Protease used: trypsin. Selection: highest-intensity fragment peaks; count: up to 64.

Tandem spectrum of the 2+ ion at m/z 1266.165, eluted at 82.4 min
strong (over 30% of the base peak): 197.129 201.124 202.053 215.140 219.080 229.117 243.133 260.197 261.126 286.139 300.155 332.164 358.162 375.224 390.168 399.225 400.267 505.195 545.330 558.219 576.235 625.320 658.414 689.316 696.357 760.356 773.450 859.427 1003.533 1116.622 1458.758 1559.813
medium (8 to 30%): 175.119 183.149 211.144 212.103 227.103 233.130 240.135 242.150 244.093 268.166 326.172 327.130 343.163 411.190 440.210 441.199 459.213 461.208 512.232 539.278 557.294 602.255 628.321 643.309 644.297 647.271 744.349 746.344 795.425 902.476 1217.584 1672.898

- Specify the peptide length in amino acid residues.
  24 residues in total.

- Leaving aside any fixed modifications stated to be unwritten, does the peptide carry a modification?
  Yes. Modification entry: oxidation on M2.

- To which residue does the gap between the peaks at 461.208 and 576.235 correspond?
  The spacing comes out at 115.027. That corresponds to aspartate (D), residue mass 115.027.

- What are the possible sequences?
  AM[Oxidation]LEDIAVLTGGEVITEDLGLDLK (99%)

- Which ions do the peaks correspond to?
  197.129: int. LT-H2O, 201.124: int. DI-CO, 215.140: int. LT, 219.080: b2, 229.117: int. DI, 233.130: int. M[Oxidation]L-CO, 243.133: int. LE, 244.093: int. GGE, 260.197: y2, 261.126: int. M[Oxidation]L, 268.166: b3-CH4SO, 286.139: int. GEV, 300.155: int. DIA, 332.164: b3, 343.163: int. GGEV, 358.162: int. LED, 375.224: y3, 390.168: int. M[Oxidation]LE, 399.225: int. DIAV, 459.213: int. ITED, 461.208: b4, 505.195: int. M[Oxidation]LED, 512.232: b5-CH4SO, 545.330: y5, 558.219: b5-H2O, 576.235: b5, 625.320: b6-CH4SO, 658.414: y6, 689.316: b6, 696.357: b7-CH4SO, 760.356: b7, 773.450: y7, 795.425: b8-CH4SO, 859.427: b8, 902.476: y8, 1003.533: y9, 1116.622: y10, 1458.758: y14, 1559.813: y15, 1672.898: y16

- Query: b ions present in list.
  b2, b3, b4, b5, b6, b7 and b8.

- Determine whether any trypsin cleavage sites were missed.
  The peptide contains none.